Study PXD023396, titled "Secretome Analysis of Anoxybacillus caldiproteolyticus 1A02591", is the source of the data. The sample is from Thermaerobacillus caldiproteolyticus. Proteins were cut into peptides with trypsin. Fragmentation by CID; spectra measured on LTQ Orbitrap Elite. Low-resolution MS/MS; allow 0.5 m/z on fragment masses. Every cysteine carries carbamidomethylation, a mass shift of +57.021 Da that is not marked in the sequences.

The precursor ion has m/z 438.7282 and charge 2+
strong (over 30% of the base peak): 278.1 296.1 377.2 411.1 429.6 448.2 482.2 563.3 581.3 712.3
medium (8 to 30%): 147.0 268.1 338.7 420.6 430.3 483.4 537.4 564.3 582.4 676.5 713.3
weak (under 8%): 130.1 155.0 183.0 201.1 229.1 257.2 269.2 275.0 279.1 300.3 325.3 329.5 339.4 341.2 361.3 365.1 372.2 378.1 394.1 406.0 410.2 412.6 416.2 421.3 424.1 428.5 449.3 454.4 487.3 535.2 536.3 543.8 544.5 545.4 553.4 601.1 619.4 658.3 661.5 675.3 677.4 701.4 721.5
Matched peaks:
429.6,precursor-H2O 2+
563.3,y5
581.3,b6-H2O
712.3,b7-H2O
377.2,y3
278.1,y2
482.2,b5-H2O
448.2,y4
296.1,b3-H2O
411.1,b4-H2O
338.7,y6 2+
147.0,y1
564.3,y5 M+1
676.5,y6
713.3,b7-H2O M+1
582.4,b6-H2O M+1
183.0,b2-H2O
378.1,y3 M+1
449.3,y4 M+1
201.1,b2
658.3,y6-H2O
677.4,y6 M+1
Peptide: EAIDAVMK, 99%
Elemental formula: C37H65N9O13S
Mass error: -0.5 ppm
Share of listed intensity explained: 77%
Backbone bonds with an ion: 6 of 7
Organism: Thermaerobacillus caldiproteolyticus
Neutral mass: 875.442 Da
Order not fixed by the main ion series: E1-A2